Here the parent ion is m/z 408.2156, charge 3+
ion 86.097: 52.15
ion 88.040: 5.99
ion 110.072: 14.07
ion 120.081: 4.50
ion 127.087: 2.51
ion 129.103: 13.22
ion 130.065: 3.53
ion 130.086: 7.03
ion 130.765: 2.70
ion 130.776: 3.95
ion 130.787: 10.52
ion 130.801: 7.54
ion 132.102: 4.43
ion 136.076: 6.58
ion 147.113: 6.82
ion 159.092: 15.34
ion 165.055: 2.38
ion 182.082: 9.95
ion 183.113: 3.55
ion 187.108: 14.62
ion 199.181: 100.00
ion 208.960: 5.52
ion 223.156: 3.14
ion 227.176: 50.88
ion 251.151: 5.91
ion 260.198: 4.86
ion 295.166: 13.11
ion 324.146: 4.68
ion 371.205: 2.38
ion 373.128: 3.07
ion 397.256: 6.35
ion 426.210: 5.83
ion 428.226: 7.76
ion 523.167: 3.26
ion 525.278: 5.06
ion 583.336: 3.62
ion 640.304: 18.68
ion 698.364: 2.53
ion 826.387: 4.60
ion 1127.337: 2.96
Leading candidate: DVRGPDWHLK
Posterior probability: 99%
PTMs: none
Theoretical neutral mass: 1221.6255 Da
Error: -0.4 ppm
Bond coverage: 7 of 9
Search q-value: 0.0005
Taxon: Homo sapiens
Precursor neutral mass: 1221.625 Da
Order not fixed by the main ion series: D1-R3
Peak identities:
y1 147.113
y2 260.198
y3 397.256
y4 583.336
y5 698.364
b3 371.205
b4 428.226
b5 525.278
b6 640.304
b7 826.387
y1-H2O 129.103
y1-NH3 130.086
a1 88.040
a2 187.108
RGPD internal 426.210
L/I immonium 86.097
H immonium 110.072
W immonium 159.092

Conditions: This sample is of Homo sapiens origin. Sample conditions: material: leukemic blasts; clinical group: acute myeloid leukemia; extract: MHC class I peptides. No enzymatic digestion preceded the measurement of these peptides. Analysis was carried out on Q Exactive HF.